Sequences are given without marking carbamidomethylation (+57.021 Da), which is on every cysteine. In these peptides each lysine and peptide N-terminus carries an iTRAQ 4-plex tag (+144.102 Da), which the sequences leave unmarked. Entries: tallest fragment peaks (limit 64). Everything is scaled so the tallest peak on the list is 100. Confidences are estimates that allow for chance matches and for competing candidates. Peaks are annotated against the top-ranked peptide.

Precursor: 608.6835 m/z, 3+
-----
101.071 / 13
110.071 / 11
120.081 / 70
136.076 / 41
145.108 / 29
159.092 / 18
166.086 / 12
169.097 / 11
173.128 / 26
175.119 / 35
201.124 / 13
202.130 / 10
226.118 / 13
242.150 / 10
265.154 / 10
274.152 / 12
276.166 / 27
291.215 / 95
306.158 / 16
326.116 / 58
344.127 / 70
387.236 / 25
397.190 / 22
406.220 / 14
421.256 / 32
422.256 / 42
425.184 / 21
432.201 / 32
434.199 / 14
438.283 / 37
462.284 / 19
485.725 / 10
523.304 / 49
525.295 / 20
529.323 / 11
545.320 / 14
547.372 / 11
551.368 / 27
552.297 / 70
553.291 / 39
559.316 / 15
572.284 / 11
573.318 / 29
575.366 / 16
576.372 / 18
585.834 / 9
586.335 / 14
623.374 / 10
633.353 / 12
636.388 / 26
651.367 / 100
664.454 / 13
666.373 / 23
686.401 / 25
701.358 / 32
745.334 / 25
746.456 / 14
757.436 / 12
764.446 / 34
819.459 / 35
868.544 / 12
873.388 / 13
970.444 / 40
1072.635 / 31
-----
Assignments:
ion	m/z
Q immonium	101.07
Y immonium	136.08
cleaved tag	145.11
internal-GAL	242.15
y1	291.22
b2	421.26
y2	422.26
y3	523.30
b3	552.30
a4	623.37
b4-H2O	633.35
y4	636.39
b4	651.37
y6	764.45
b6	819.46
Best hit: YLMVPALQGALTMK [99%]
Modifications: only the fixed ones | Calculated monoisotopic mass: 1823.0293 Da | Matched intensity: 36% | Protein: Immunoglobulin-binding protein 1 (Igbp1, Q61249) | Species: Mus musculus | Measured neutral mass: 1823.029 Da | Residues the ladder does not order: Y1-L2, P5-A6, L7-Q8, G9-A10

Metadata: Sample source (organism): Mus musculus. Conditions of this sample: material: sperm; itraq mix: Cmtm4 knockout and wild type. Protease used: trypsin. Data were collected on Q Exactive.